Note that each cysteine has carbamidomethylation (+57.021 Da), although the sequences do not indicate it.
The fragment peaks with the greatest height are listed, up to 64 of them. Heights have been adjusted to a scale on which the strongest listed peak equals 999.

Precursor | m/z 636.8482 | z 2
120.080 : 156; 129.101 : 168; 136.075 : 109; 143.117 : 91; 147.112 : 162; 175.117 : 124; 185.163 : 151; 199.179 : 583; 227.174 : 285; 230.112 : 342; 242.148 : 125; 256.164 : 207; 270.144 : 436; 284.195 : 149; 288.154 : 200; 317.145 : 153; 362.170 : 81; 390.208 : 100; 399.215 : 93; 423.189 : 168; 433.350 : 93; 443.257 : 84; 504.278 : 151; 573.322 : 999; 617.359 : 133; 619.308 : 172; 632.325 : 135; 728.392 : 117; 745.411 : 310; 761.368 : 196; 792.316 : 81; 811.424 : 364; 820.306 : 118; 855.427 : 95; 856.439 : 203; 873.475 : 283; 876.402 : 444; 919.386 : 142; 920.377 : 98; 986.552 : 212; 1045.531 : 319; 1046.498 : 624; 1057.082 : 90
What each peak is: y1 +R (175.117); y3 +SQ (390.208); y5 +EL (632.325); y6 +E (761.368); y7 +D (876.402); y9 +GI (1046.498); b2 +LL (227.174); b3 +G (284.195); a2 (199.179)
Call: LLGIDEELSQR
Probability correct: 0.90
Could also be: none in contention
Molecular formula: C54H93N15O20
Share of listed intensity explained: 28%
Backbone bonds with an ion: 7 of 10
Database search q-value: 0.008
Source protein: Aminotran_5 domain-containing protein (CELE_Y71H2B.5, Q9N4F1)
Position in protein: 424-434
Organism: Caenorhabditis elegans
Measured neutral mass: 1271.682 Da
Order taken from the database: E7-L8, S9-Q10

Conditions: The sample is from Caenorhabditis elegans. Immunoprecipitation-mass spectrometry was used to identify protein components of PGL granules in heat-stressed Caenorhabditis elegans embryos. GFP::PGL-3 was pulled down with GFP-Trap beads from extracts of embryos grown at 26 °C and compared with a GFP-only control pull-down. Sample details: material: embryos; treatment: heat stress (26 °C); extract: GFP-Trap immunoprecipitation. Digestion of the proteins employed trypsin. MS2 spectra: HCD, acquired on Orbitrap Exploris 480.